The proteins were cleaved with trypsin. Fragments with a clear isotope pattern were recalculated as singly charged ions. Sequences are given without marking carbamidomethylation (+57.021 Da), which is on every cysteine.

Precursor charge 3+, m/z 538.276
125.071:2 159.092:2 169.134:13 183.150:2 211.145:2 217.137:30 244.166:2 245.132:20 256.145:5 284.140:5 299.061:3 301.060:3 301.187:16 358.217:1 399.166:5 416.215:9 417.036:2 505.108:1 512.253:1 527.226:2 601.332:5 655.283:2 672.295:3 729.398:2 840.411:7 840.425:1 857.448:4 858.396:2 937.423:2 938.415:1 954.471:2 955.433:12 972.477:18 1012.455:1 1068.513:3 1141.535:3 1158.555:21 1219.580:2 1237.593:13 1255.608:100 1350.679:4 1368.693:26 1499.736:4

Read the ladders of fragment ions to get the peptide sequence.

Neutral precursor mass: 1611.806 Da, from m/z 538.276 at charge 3+.

y ladder, starting at 19.018 for water plus a proton, read from the C-terminus:
y2 244.166: +225.148 = possibly K + P
y3 301.187: +57.021 = G
y4 416.215: +115.028 = tentatively D
y6 601.332: +185.117 = possibly G + K
y8 857.448: +256.116 = tentatively Q + Q
y9 972.477: +115.029 = D
y10 1158.555: +186.078 = W
y11 1255.608: +97.053 = P
y12 1368.693: +113.085 = L/I
y13 1499.736: +131.043 = M
What is left from the last y ion to MH+: 113.08 = L/I

b fragments, read from the N-terminus, starting with one proton (1.007):
b2 245.132: +244.125 = possibly F + P, or L/I + M
b3 358.217: +113.085 = L/I

Result: LMLPWD[256.116 Da][185.117 Da][115.028 Da]G[225.148 Da], incomplete where a mass is shown. Leu and Ile weigh the same, so both are written L.

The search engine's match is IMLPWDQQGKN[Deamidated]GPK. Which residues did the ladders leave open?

Gap 256.116 -> QQ (256.117)
Gap 185.117 -> GK (185.116)
Gap 115.028 -> N[Deamidated] (115.027)
Gap 225.148 -> PK (225.148)
Whole peptide: calculated 1611.808 Da, measured 1611.806.

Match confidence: very strong, 99%
Fragment matches: [(244.166, "y2"), (301.187, "y3"), (416.215, "y4"), (601.332, "y6"), (857.448, "y8"), (972.477, "y9"), (1158.555, "y10"), (1255.608, "y11"), (1368.693, "y12"), (1499.736, "y13"), (245.132, "b2"), (358.217, "b3"), (840.425, "y8-NH3"), (954.471, "y9-H2O"), (1141.535, "y10-NH3"), (1237.593, "y11-H2O"), (1350.679, "y12-H2O"), (217.137, "a2"), (183.150, "internal-LP-CO"), (211.145, "internal-LP"), (256.145, "internal-PW-CO"), (284.140, "internal-PW"), (399.166, "internal-PWD"), (512.253, "internal-LPWD"), (527.226, "internal-PWDQ"), (655.283, "internal-PWDQQ"), (159.092, "imm. W")]